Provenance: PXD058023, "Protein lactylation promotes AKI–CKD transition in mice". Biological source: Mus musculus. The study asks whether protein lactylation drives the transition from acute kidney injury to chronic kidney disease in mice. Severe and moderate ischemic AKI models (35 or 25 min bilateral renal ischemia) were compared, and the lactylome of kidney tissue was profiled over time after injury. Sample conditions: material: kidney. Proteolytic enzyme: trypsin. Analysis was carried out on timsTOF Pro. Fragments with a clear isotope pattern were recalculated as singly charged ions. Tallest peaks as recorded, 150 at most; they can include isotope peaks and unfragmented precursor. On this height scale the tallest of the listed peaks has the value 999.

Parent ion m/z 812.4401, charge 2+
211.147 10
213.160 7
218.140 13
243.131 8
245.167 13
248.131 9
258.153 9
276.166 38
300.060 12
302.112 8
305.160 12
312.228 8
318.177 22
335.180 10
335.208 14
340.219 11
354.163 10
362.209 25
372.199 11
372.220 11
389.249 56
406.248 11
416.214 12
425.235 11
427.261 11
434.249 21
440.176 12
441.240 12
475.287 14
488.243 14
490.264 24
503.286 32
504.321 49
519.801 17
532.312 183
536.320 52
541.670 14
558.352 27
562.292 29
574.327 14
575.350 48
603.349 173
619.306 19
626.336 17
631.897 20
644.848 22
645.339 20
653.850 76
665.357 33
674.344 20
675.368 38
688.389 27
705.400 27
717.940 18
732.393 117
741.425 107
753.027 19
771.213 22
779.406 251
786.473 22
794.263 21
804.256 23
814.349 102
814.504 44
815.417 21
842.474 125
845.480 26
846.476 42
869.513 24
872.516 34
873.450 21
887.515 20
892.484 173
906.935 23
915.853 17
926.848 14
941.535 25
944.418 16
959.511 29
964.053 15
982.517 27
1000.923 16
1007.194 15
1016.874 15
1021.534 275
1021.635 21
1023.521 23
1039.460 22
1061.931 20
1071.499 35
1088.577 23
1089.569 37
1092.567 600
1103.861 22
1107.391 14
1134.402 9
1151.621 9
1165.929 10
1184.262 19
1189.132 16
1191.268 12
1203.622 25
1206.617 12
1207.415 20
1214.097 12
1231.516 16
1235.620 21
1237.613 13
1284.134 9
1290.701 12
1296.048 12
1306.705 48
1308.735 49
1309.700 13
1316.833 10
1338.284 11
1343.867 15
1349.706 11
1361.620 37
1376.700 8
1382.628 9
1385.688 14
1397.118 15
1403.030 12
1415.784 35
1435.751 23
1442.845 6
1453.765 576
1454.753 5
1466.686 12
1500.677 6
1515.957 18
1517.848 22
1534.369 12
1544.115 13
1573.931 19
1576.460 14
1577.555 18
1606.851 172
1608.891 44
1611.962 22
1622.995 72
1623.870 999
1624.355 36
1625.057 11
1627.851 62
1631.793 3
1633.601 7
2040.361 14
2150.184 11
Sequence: GIFK(hib)AELNEFLTR (confidence 90%)
Error: -0.7 ppm
Share of listed intensity explained: 60%
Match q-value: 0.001
From protein: Small ribosomal subunit protein uS3 (Rps3, P62908)
Location: 15-27
Taxon: Mus musculus
Marked peaks: 276.166 is y_2 +TR, 389.249 is y_3 +L, 536.320 is y_4 +F, 665.357 is y_5 +E, 779.406 is y_6 +N, 892.484 is y_7 +L, 1021.534 is y_8 +E, 1092.567 is y_9 +A, 1306.705 is y_10 +K(hib), 653.850 is y_10^2, 1453.765 is y_11 +F, 318.177 is b_3 +GIF, 532.312 is b_4 +K(hib), 603.349 is b_5 +A, 732.393 is b_6 +E, 845.480 is b_7 +L, 959.511 is b_8 +N, 1088.577 is b_9 +E, 1235.620 is b_10 +F, 258.153 is y_2-H2O, 372.220 is y_3-NH3, 644.848 is y_10-H2O^2, 645.339 is y_10-NH3^2, 1435.751 is y_11-H2O, 504.321 is a_4, 575.350 is a_5, 1623.870 is prec, 243.131 is int(EL), 362.209 is int(FK(hib)), 475.287 is int(IFK(hib))